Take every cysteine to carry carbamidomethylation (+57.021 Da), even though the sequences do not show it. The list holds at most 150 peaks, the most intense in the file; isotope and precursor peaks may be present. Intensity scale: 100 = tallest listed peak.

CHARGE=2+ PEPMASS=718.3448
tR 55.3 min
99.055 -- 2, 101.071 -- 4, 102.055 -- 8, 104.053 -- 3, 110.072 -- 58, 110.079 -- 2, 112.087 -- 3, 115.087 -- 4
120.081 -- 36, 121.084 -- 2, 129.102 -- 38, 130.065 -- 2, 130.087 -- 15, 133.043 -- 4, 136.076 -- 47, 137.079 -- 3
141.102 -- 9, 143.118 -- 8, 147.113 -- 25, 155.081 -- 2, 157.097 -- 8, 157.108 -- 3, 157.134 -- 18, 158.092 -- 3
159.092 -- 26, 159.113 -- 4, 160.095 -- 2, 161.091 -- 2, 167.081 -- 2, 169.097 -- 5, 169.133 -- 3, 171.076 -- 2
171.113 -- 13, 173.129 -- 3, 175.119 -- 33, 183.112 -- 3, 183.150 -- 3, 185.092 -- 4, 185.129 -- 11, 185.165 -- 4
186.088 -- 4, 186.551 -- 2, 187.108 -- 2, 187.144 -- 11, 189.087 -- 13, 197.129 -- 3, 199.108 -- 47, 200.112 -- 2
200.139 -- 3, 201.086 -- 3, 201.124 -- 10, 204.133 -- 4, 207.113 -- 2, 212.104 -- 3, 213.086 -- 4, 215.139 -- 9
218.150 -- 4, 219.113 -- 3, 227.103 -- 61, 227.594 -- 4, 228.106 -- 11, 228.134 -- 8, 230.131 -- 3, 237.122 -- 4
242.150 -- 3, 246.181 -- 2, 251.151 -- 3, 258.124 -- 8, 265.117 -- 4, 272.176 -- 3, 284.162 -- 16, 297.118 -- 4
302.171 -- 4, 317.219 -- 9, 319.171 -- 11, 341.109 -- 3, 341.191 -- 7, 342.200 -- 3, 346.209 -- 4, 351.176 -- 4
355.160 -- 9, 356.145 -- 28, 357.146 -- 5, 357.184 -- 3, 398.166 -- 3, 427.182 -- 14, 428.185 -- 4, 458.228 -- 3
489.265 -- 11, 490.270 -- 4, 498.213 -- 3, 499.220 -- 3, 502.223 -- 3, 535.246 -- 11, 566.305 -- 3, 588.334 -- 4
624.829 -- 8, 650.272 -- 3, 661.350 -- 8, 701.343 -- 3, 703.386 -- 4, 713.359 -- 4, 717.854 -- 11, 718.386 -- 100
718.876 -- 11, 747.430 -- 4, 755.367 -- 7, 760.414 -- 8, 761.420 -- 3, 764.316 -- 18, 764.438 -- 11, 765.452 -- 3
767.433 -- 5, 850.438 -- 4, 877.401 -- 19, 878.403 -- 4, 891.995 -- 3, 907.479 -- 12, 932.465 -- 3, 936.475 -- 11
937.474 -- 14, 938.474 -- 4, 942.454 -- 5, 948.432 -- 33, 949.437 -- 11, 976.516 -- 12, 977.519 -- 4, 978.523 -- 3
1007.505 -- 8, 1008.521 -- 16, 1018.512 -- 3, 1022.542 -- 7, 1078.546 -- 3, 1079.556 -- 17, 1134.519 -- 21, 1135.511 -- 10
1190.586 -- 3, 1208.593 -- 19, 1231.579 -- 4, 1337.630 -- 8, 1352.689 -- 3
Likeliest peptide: TSIWALNDTDSGR 0.99
Calculated mass: 1434.6739 Da; Error: +0.8 ppm; Matched intensity: 18%; Bond coverage: 9 of 12; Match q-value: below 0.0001; Protein: Putative Flp pilus-assembly TadG-like N-terminal domain-containing protein (MXAN_4659, Q1D3E8); Species: Myxococcus xanthus
What each peak is: 175.119 is y1 +R, 319.171 is y3 +SG, 535.246 is y5 +TD, 650.272 is y6 +D, 764.316 is y7 +N, 877.401 is y8 +L, 948.432 is y9 +A, 1134.519 is y10 +W, 189.087 is b2 +TS, 302.171 is b3 +I, 157.108 is y1-H2O, 158.092 is y1-NH3, 171.076 is b2-H2O, 284.162 is b3-H2O, 161.091 is a2, 112.087 is imm. R-NH3, 159.092 is imm. W, 160.095 is imm. W+i, 878.403 is y8+i, 949.437 is y9+i

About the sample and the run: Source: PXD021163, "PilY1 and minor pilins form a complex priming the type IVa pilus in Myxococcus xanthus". organism=Myxococcus xanthus DK 1622. Protease used: trypsin. MS used: Q Exactive.